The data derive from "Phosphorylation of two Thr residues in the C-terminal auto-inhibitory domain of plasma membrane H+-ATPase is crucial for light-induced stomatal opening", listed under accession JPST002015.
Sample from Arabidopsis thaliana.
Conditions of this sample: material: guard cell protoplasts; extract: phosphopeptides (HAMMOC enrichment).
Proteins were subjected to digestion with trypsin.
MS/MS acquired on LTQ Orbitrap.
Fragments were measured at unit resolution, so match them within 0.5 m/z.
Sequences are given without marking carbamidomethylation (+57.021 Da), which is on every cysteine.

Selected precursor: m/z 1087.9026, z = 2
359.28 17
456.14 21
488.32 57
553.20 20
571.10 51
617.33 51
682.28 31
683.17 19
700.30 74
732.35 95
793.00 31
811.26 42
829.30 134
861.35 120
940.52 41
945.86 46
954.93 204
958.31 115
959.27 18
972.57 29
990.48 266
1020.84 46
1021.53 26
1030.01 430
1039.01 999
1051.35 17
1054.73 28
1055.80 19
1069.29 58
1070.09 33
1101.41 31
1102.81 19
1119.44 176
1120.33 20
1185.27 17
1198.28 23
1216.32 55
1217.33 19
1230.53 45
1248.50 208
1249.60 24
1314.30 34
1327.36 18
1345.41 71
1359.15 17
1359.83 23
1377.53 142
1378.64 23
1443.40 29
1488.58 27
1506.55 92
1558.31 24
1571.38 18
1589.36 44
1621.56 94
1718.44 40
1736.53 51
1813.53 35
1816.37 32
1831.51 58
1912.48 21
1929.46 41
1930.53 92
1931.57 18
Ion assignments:
mz,ion
359.28,y3
488.32,y4
617.33,y5
732.35,y6
861.35,y7
990.48,y8
1119.44,y9
1248.50,y10
1377.53,y11
1506.55,y12
1621.56,y13
811.26,y13^2
1736.53,y14
954.93,y16^2
1185.27,b10
1314.30,b11
1443.40,b12
1558.31,b13
1816.37,b15
1929.46,b16
1101.41,y9-H2O
1230.53,y10-H2O
1488.58,y12-H2O
945.86,y16-H2O^2
456.14,b5-H3PO4
571.10,b6-H3PO4
700.30,b7-H3PO4
829.30,b8-H3PO4
958.31,b9-H3PO4
1216.32,b11-H3PO4
1345.41,b12-H3PO4
1589.36,b14-H3PO4
1718.44,b15-H3PO4
1831.51,b16-H3PO4
1930.53,b17-H3PO4
1039.01,prec-H3PO4^2
959.27,b9-H3PO4 M+1
1120.33,y9 M+1
1217.33,b11-H3PO4 M+1
1249.60,y10 M+1
1378.64,y11 M+1
1931.57,b17-H3PO4 M+1
Interpretation: S(ph)VGDDDEEEEEEDEEIVK
Posterior probability: 99%
PTMs: phosphorylation on S1
Precursor error: -1.9 ppm
From protein: Serine/threonine-protein kinase BLUS1 (BLUS1, O23304)
Species: Arabidopsis thaliana